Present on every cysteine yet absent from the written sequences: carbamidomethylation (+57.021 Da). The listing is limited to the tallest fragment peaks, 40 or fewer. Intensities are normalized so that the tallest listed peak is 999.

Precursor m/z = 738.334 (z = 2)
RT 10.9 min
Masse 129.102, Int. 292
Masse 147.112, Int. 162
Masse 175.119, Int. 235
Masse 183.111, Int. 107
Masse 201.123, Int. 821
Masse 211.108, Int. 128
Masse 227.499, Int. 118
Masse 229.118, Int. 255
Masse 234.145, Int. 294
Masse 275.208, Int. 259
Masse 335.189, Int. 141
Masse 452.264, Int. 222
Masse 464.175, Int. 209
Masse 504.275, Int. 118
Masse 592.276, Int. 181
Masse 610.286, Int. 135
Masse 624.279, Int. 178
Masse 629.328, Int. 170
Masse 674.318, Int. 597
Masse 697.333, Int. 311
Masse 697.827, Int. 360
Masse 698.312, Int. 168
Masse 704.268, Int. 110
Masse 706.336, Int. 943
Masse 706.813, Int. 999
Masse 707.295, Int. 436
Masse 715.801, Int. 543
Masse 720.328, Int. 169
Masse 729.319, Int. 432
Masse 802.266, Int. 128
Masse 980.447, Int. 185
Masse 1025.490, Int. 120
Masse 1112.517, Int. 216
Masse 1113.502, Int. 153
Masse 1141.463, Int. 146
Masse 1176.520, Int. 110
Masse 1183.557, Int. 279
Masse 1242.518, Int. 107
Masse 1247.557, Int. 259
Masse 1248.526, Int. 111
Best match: EVASNTEM(ox)IQTSK plus a sodium ion in place of a proton (+21.982 Da), site not determined
Est. probability: 0.40
Observed mass: 1474.653 Da
Fragment matches:
Masse 129.102, Int. 292 "y(1)-H2O"
Masse 147.112, Int. 162 "y(1)"
Masse 175.119, Int. 235 "n/a"
Masse 183.111, Int. 107 "n/a"
Masse 201.123, Int. 821 "a(2)"
Masse 211.108, Int. 128 "b(2)-H2O"
Masse 227.499, Int. 118 "n/a"
Masse 229.118, Int. 255 "b(2)"
Masse 234.145, Int. 294 "y(2)"
Masse 275.208, Int. 259 "n/a"
Masse 335.189, Int. 141 "y(3)"
Masse 452.264, Int. 222 "n/a"
Masse 464.175, Int. 209 "n/a"
Masse 504.275, Int. 118 "n/a"
Masse 592.276, Int. 181 "y(11)-CH4SO++"
Masse 610.286, Int. 135 "n/a"
Masse 624.279, Int. 178 "y(11)++"
Masse 629.328, Int. 170 "n/a"
Masse 674.318, Int. 597 "n/a"
Masse 697.333, Int. 311 "n/a"
Masse 697.827, Int. 360 "n/a"
Masse 698.312, Int. 168 "n/a"
Masse 704.268, Int. 110 "n/a"
Masse 706.336, Int. 943 "y(6)-NH3"
Masse 706.813, Int. 999 "n/a"
Masse 707.295, Int. 436 "n/a"
Masse 715.801, Int. 543 "n/a"
Masse 720.328, Int. 169 "n/a"
Masse 729.319, Int. 432 "prec-H2O++"
Masse 802.266, Int. 128 "n/a"
Masse 980.447, Int. 185 "n/a"
Masse 1025.490, Int. 120 "y(9)-CH4SO"
Masse 1112.517, Int. 216 "y(10)-CH4SO"
Masse 1113.502, Int. 153 "n/a"
Masse 1141.463, Int. 146 "b(10)"
Masse 1176.520, Int. 110 "y(10)"
Masse 1183.557, Int. 279 "y(11)-CH4SO"
Masse 1242.518, Int. 107 "b(11)"
Masse 1247.557, Int. 259 "y(11)"
Masse 1248.526, Int. 111 "n/a"

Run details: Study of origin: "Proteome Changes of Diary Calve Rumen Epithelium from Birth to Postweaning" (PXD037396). Organism of origin: Bos taurus. Experimental condition: strain: Holstein; material: rumen epithelium. Enzymatic digestion was performed using trypsin. The peptide ions were fragmented by HCD; the mass spectrometer was Q Exactive HF.